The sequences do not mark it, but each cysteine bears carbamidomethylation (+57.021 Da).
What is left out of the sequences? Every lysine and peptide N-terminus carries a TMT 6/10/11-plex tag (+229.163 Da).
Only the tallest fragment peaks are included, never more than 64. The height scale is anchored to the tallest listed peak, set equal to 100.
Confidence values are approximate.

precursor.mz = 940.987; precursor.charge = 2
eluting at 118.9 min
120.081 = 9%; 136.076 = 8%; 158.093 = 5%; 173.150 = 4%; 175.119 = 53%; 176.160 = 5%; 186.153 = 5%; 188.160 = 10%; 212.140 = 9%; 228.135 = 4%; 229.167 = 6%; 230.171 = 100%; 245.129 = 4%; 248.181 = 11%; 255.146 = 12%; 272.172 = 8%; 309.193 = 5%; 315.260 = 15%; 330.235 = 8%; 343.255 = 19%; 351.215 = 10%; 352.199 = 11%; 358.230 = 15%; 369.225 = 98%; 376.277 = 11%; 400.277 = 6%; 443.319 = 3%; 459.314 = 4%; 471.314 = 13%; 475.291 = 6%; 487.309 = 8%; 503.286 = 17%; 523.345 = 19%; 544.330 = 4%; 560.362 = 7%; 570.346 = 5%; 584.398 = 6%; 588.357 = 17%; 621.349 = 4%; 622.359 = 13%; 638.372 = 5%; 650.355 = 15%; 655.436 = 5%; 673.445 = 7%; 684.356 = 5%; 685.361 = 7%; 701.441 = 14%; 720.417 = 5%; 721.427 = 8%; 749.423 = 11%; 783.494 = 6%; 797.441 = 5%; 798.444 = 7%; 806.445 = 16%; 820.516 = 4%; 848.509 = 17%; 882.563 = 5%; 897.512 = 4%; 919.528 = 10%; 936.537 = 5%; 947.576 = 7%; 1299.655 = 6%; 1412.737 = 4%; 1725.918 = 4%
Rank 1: LCFVGLM[Oxidation]SMIDPPR - 55%; or LCFVGLMSM[Oxidation]IDPPR - 45%
Assigned peaks for the first candidate:
tag ion 230.171
y3 369.225
y1 175.119
b1 343.255
b2 503.286
b5 806.445
a1 315.260
b3 650.355
a3 622.359
y2-NH3 255.146
y3-NH3 352.199
b4 749.423
b6 919.528
y3-H2O 351.215
F immonium 120.081
a4 721.427
y2 272.172
a2 475.291
y1-NH3 158.093

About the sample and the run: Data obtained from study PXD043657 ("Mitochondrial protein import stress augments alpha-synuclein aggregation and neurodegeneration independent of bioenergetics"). Source organism: Mus musculus. The peptides come from proteins digested with trypsin. MS used: Orbitrap Fusion Lumos.